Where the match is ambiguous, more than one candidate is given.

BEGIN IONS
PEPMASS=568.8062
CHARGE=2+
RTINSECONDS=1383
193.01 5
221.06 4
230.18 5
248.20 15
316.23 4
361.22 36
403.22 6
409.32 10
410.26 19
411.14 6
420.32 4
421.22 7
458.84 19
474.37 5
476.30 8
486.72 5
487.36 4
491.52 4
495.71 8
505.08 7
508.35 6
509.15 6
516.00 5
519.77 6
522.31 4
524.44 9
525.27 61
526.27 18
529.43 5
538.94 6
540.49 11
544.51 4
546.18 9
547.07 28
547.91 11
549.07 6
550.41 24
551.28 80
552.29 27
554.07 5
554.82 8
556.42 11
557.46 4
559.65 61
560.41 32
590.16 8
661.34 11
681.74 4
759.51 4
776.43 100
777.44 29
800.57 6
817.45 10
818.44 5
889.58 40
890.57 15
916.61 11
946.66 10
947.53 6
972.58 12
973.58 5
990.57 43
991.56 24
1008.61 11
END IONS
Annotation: 248.20 [y2], 361.22 [y3], 476.30 [y4], 817.45 [y7], 409.32 [y7^2], 916.61 [y8], 458.84 [y8^2], 540.49 [y9^2], 221.06 [b2], 661.34 [b6], 776.43 [b7], 889.58 [b8], 990.57 [b9], 230.18 [y2-H2O], 529.43 [y5-H2O], 759.51 [b7-NH3], 972.58 [b9-H2O], 559.65 [precursor-H2O^2], 777.44 [b7 M+1], 818.44 [y7 M+1], 890.57 [b8 M+1], 991.56 [b9 M+1]
Interpretation: GYVNRADLTK
Confidence in the match: very strong, 99%
Mods: none; Molecular formula: C49H81N15O16; Theoretical neutral mass: 1135.5986 Da; Error: -0.6 ppm; Share of listed intensity explained: 49%; Protein: Surfactin synthase subunit 3 (srfAC, Q08787); Location: 816-825; Order taken from the database: N4-A6

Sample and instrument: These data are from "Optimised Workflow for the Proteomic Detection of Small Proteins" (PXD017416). The material is from Bacillus subtilis subsp. subtilis str. 168. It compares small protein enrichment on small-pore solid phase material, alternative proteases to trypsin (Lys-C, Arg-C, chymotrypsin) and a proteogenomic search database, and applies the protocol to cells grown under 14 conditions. Proteins were subjected to digestion with trypsin. Which fragmentation method? CID. MS2 resolution: low (0.5 m/z tolerance).